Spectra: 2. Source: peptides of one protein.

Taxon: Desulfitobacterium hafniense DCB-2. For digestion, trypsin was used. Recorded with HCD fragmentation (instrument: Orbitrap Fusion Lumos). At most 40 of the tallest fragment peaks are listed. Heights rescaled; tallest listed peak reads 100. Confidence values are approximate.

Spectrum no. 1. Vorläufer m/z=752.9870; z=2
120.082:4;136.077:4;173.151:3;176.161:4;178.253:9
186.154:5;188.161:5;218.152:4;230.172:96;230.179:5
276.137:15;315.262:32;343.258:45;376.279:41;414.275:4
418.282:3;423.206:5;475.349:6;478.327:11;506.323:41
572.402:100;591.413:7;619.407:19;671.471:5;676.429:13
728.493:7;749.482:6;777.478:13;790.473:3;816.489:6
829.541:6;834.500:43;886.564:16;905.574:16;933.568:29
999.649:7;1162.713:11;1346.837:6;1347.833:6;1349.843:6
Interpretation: [TMT6plex]-IYLGTGVPVK[TMT6plex] - secure
Peak labels:
* 572.402 = y3
* 230.172 = tag ion
* 343.258 = b1
* 834.500 = b6
* 506.323 = b2
* 376.279 = y1
* 315.262 = a1
* 933.568 = b7
* 619.407 = b3
* 886.564 = y7
* 905.574 = a7
* 676.429 = b4
* 777.478 = b5
* 1162.713 = y9
* 478.327 = a2
* 728.493 = y5
* 999.649 = y8
* 591.413 = a3
* 475.349 = y2
* 816.489 = b6-H2O
* 829.541 = y6
* 749.482 = a5
* 671.471 = y4
* 136.077 = Y immonium

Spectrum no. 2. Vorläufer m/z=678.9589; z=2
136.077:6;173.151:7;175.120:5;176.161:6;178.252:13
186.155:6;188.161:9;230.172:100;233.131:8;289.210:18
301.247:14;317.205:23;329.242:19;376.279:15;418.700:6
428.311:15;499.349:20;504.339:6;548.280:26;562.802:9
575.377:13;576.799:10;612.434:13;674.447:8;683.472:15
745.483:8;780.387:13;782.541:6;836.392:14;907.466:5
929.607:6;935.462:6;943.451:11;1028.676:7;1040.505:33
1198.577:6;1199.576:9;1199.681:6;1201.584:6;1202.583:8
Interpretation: [TMT6plex]-VVALAVAQK[TMT6plex] - secure
Peak labels:
* 230.172 = tag ion
* 499.349 = b3
* 329.242 = b1
* 376.279 = y1
* 428.311 = b2
* 683.472 = b5
* 301.247 = a1
* 575.377 = y3
* 612.434 = b4
* 745.483 = y5
* 674.447 = y4
* 1028.676 = y8
* 929.607 = y7
* 782.541 = b6
* 504.339 = y2

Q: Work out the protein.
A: Uncharacterized protein (Dhaf_3280, B8G2E8).

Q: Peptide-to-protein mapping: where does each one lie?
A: VVALAVAQK (110-118), IYLGTGVPVK (124-133).

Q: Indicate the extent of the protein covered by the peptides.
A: 19 of its 369 residues (5%).